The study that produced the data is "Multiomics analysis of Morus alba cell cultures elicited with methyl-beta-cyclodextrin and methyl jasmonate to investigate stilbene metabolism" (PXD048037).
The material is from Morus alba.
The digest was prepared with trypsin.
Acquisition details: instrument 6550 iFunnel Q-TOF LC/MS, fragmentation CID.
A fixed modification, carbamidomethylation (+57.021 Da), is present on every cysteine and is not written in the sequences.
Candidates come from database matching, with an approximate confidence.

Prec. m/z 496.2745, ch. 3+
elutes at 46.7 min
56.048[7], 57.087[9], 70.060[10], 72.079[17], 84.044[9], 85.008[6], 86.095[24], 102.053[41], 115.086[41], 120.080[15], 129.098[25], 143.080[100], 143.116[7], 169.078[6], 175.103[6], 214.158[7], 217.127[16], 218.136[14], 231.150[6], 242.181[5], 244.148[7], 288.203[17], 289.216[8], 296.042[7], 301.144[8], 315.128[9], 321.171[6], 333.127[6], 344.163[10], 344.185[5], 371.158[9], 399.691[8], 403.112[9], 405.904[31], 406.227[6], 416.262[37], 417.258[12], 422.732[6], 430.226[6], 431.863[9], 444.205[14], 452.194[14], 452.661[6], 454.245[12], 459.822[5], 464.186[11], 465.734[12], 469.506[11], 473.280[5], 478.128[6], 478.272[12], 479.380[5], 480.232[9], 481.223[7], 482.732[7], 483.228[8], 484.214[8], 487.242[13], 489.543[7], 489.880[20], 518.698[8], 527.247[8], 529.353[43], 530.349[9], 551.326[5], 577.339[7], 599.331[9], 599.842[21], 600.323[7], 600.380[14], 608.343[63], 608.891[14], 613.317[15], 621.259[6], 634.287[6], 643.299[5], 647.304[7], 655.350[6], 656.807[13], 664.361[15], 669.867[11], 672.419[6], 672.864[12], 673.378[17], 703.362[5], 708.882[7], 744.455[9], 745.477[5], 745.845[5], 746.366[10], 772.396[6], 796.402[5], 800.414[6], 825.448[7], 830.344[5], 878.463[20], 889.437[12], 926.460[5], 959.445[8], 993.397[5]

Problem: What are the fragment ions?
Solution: y(2) 288.203, y(3) 416.262, y(5) 600.380, y(10)^2 608.343, y(11)^2 672.864, b(2) 143.080, y(7)-H2O 825.448, y(10)-H2O^2 599.331, y(11)-NH3^2 664.361, a(2) 115.086, NEA internal 315.128, immonium E-H2O 84.044, immonium L/I 86.095, immonium F 120.080

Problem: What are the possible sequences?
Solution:
* AAEPFKNEALQLR, 99%

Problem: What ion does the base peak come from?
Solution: m/z 143.080 is due to b(2), that is, the first 2 residues (AA), charge 1+.

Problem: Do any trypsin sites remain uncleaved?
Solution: Count: 1. Location: after K6.

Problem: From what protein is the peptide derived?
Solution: Protein FLX-like 3 (L484_004540, W9SJA0, Morus notabilis), residues 114 to 126.

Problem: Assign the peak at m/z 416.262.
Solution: For m/z 416.262, the assignment is y(3): the last 3 residues (QLR), charge 1+.